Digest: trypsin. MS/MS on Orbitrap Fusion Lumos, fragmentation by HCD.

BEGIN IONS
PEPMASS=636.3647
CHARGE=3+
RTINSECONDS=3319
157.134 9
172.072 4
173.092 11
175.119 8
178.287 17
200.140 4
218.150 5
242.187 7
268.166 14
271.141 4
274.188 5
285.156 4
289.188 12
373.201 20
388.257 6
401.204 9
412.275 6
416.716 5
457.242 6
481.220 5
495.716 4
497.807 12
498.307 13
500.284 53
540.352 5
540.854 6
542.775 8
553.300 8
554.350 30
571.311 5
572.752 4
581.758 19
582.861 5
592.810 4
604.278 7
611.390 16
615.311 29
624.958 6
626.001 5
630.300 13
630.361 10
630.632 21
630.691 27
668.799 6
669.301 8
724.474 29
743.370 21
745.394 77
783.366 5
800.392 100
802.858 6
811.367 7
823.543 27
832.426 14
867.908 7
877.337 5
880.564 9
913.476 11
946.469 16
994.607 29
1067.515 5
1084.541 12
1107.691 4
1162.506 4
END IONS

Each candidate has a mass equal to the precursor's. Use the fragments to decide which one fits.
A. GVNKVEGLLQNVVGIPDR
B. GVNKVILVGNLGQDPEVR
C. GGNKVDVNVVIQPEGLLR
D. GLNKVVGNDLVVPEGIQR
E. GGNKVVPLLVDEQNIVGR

B = GVNKVILVGNLGQDPEVR. The counts of b and y ions that match are 4 for A, 22 for B, 1 for C, 3 for D and 1 for E.

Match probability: 0.99
Peak identities:
m/z 175.119: y1
m/z 274.188: y2
m/z 500.284: y4
m/z 615.311: y5
m/z 743.370: y6
m/z 800.392: y7
m/z 913.476: y8
m/z 457.242: y8²⁺
m/z 1084.541: y10
m/z 542.775: y10²⁺
m/z 271.141: b3
m/z 498.307: b5
m/z 611.390: b6
m/z 724.474: b7
m/z 823.543: b8
m/z 412.275: b8²⁺
m/z 880.564: b9
m/z 994.607: b10
m/z 497.807: b10²⁺
m/z 1107.691: b11
m/z 554.350: b11²⁺
m/z 582.861: b12²⁺
m/z 783.366: y7-NH3
m/z 1067.515: y10-NH3
m/z 630.361: precursor-H2O³⁺
m/z 630.691: precursor-NH3³⁺
m/z 172.072: internal-GN
m/z 285.156: internal-GNL
Likely co-fragmented peptide: ATIDGLENM[+15.9949]NSPEMVAAK, charge 3, m/z 636.30; its peaks: b2 173.092, y2 218.150, y3 289.188, y4 388.257, b4 401.204, b6 571.311, y7 745.394, y8 832.426, y9 946.469, b11 1162.506